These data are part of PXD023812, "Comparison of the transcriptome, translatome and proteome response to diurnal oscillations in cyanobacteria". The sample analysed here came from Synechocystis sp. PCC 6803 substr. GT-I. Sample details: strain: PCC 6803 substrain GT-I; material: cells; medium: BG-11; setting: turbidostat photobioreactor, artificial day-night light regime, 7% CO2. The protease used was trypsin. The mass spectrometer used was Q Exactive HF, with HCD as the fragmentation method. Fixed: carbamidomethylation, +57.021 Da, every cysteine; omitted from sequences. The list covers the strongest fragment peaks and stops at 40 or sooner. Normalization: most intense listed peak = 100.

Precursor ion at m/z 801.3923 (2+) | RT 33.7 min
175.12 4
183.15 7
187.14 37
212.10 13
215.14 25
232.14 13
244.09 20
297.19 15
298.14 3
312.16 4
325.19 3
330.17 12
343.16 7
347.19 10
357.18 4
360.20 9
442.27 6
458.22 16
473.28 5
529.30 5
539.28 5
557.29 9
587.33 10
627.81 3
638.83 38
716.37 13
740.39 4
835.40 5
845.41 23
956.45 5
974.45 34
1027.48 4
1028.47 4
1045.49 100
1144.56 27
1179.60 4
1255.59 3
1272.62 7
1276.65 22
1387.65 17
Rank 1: TLDQVAEEENLQGR (prob. 0.99)
Modifications: none
Elemental formula: C65H108N20O27
Calculated monoisotopic mass: 1600.7693 Da
Mass error: +0.5 ppm
Matched intensity: 76%
Bonds covered: 12 of 13
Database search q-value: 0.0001
Protein's organism: Synechocystis sp.
Residues the ladder does not order: T1-L2
Peaks accounted for: y1 = 175.12; y2 = 232.14; y3 = 360.20; y4 = 473.28; y5 = 587.33; y6 = 716.37; y7 = 845.41; y8 = 974.45; y9 = 1045.49; y10 = 1144.56; y11 = 1272.62; y12 = 1387.65; b2 = 215.14; b3 = 330.17; b4 = 458.22; b5 = 557.29; y8-H2O = 956.45; y9-H2O = 1027.48; y9-NH3 = 1028.47; y11-NH3 = 1255.59; y11-H2O++ = 627.81; b3-H2O = 312.16; b5-H2O = 539.28; a2 = 187.14; a5 = 529.30; int. DQ = 244.09; int. DQV = 343.16; int. LDQ = 357.18
Probable co-eluting peptide: GGPIPPEVNPSNPPTK, 2+, precursor 800.92. Ions: b3 = 212.10; b4 = 325.19; y4 = 442.27; y7 = 740.39; y11 = 1179.60; y12 = 1276.65